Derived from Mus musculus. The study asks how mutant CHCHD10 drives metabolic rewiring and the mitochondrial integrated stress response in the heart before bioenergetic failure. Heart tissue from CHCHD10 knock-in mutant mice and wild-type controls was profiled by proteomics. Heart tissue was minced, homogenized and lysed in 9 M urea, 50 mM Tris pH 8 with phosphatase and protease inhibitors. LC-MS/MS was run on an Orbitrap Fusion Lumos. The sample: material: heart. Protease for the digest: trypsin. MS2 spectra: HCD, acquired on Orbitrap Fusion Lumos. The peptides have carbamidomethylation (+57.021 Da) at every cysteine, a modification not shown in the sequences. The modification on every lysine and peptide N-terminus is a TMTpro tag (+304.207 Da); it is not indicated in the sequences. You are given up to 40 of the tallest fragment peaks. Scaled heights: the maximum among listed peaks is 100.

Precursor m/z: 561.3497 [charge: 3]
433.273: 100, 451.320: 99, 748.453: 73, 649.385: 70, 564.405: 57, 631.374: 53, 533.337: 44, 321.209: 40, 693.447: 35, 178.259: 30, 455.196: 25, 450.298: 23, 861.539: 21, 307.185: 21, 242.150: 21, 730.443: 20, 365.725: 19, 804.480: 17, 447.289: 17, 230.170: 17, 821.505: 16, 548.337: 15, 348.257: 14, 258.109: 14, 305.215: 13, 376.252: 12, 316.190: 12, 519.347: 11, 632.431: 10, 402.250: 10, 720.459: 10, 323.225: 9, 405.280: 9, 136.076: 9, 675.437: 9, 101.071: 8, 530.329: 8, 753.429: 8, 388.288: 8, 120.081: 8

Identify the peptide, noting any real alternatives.
1) AATTVLQELK (confident)

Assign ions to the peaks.
  101.071 imm. Q
  242.150 internal-LQ
  258.109 internal-QE
  305.215 tag ion
  348.257 a1
  376.252 b1
  402.250 y4-H2O++
  447.289 b2
  451.320 y1
  530.329 b3-H2O
  548.337 b3
  564.405 y2
  631.374 b4-H2O
  649.385 b4
  675.437 y3-H2O
  693.447 y3
  720.459 a5
  730.443 b5-H2O
  748.453 b5
  804.480 y4-NH3
  821.505 y4
  861.539 b6

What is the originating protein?
Double-stranded RNA-binding protein Staufen homolog 2 (Stau2, Q8CJ67), residues 264 to 273.